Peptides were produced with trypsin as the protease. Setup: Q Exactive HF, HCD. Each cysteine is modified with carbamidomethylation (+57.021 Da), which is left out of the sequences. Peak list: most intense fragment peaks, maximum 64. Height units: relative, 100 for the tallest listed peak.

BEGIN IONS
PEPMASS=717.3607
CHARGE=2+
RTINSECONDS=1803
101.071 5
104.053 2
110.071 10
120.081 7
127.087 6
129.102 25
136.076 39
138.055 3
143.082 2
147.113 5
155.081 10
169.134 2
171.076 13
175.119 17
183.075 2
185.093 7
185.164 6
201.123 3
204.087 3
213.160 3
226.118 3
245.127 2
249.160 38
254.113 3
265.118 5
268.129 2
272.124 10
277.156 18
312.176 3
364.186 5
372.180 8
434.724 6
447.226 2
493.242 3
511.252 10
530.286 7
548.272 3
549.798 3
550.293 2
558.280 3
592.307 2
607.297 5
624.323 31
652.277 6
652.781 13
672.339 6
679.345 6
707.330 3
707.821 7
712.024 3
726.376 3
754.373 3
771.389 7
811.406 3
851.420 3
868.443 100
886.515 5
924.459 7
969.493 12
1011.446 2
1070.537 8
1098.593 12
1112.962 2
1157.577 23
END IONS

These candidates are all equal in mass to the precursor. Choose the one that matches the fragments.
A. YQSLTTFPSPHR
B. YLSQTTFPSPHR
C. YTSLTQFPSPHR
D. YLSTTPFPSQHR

D fits best. Matched ions (b and y): 2 for A, 6 for B, 6 for C and 11 for D.

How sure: high
Ion assignments:
imm(Q) 101.071
imm(H) 110.071
imm(F) 120.081
imm(Y) 136.076
y1 175.119
int. PS 185.093
int. LS 201.123
int. PF 245.127
a2 249.160
b2 277.156
y2 312.176
b3 364.186
y7^2+ 434.724
b4-18 447.226
b5-18 548.272
y5-17 607.297
y5 624.323
y6-17 754.373
y6 771.389
y7-17 851.420
y7 868.443
y8 969.493
y9 1070.537
y10 1157.577